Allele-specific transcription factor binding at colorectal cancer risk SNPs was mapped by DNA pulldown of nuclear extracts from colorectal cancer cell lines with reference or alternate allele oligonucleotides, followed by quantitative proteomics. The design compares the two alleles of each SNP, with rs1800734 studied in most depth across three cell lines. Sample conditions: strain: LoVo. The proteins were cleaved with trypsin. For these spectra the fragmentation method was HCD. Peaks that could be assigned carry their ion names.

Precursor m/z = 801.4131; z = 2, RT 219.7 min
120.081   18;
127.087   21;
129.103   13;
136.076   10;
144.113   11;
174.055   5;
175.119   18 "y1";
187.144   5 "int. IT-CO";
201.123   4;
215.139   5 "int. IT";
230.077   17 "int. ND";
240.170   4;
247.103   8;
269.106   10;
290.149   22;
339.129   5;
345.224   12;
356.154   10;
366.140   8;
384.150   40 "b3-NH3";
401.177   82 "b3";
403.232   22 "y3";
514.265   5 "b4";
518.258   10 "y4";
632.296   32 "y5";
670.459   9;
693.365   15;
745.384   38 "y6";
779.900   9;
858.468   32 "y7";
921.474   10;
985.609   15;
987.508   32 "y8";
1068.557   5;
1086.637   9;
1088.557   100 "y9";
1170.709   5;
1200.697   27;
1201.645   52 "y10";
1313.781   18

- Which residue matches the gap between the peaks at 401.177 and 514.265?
  The gap amounts to 113.088; the matching residue is leucine or isoleucine (L/I) at residue mass 113.084.

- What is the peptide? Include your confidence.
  {"[Carbamyl]-DNKITELLNDVER": 0.95}

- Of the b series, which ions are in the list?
  b3 and b4.

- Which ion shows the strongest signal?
  Peak at m/z 1088.557, assigned y9: the last 9 residues (TELLNDVER), charge 1+.

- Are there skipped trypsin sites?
  Total missed: 1 (after K3).